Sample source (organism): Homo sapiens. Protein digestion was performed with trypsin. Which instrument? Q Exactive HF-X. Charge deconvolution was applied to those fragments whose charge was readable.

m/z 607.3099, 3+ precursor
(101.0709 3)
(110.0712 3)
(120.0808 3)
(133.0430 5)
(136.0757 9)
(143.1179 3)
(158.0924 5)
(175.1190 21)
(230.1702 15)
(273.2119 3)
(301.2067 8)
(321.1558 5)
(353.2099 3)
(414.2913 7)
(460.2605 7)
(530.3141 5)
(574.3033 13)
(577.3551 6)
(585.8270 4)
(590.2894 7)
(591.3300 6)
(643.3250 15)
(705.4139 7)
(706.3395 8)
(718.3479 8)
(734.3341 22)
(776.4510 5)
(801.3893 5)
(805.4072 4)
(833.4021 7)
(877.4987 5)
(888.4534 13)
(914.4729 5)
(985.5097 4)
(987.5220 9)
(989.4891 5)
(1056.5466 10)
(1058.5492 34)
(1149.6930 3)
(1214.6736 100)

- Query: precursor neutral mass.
  Take the m/z, subtract 1.00728, multiply what remains by 3, and you get 1818.908 Da.

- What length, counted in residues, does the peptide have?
  14 residues.

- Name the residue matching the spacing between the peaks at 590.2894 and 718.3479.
  Measured gap 128.0585 versus residue mass 128.0586: a match to glutamine (Q).

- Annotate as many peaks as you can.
  175.12 y(1); 590.29 y(5); 718.35 y(6); 888.45 y(8); 987.52 y(9); 460.26 b(2); 574.30 b(3); 734.33 b(4); 833.40 b(5); 989.49 b(7); 158.09 y(1)-NH3; 706.34 a(4); 805.41 a(5); 101.07 Imm-Q; 133.04 Imm-C(cam); 230.17 cleaved tag

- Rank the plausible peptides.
  (tmt)-TENC(cam)VVGIQANTER (confidence 99%)

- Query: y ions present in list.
  y1, y5, y6, y8 and y9.

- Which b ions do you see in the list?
  b2, b3, b4, b5 and b7.

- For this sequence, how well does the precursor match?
  That is an error of -1.0 ppm, since the calculated m/z is 607.3105.

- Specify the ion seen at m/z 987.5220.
  You are looking at y(9) at m/z 987.5220, which corresponds to the last 9 residues (VGIQANTER), charge 1+.